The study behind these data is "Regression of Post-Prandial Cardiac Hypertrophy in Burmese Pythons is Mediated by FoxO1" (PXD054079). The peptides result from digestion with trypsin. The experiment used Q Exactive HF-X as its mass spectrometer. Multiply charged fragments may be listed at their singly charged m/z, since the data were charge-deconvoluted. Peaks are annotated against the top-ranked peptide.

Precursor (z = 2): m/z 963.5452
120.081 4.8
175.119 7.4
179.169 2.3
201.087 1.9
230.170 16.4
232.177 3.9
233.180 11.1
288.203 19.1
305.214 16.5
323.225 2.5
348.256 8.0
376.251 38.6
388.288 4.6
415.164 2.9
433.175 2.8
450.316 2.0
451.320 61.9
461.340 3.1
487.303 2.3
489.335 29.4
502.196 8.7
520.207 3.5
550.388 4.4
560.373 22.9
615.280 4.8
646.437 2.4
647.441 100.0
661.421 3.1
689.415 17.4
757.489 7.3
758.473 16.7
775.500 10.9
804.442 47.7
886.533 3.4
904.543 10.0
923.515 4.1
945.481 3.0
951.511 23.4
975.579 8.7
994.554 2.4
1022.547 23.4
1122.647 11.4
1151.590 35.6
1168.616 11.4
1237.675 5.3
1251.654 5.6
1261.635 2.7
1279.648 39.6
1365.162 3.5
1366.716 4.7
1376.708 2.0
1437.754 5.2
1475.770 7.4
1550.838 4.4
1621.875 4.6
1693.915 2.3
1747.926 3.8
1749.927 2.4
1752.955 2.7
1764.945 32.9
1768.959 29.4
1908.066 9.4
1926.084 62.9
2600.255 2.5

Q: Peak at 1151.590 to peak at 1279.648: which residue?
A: Gap: 128.058 | Match: glutamine (Q) | Residue mass: 128.059

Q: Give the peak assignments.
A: y1 at 451.320, y2 at 550.388, y3 at 647.441, y4 at 775.500, y5 at 904.543, y6 at 975.579, y7 at 1122.647, y8 at 1237.675, y9 at 1366.716, y10 at 1437.754, y11 at 1550.838, b1 at 376.251, b2 at 489.335, b3 at 560.373, b4 at 689.415, b5 at 804.442, b6 at 951.511, b7 at 1022.547, b8 at 1151.590, b9 at 1279.648, b10 at 1376.708, b11 at 1475.770, y4-H2O at 757.489, y4-NH3 at 758.473, y5-H2O at 886.533, b9-H2O at 1261.635, a1 at 348.256, a2 at 461.340, a4 at 661.421, a6 at 923.515, a7 at 994.554, a9 at 1251.654, precursor at 1926.084, internal-AE at 201.087, imm(F) at 120.081, cleaved tag at 305.214

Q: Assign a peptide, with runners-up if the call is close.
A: (+304.21)-ALAEDFAEQPVK(+304.21) (high)

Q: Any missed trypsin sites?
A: None present.

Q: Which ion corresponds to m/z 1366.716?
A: mz=1366.716; ion=y9; description=the last 9 residues (EDFAEQPVK), charge 1+

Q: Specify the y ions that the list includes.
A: y1, y2, y3, y4, y5, y6, y7, y8, y9, y10 and y11.

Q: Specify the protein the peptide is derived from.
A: Hypoxia up-regulated protein 1 (HYOU1, A0A9F2RAI7), residues 124 to 135.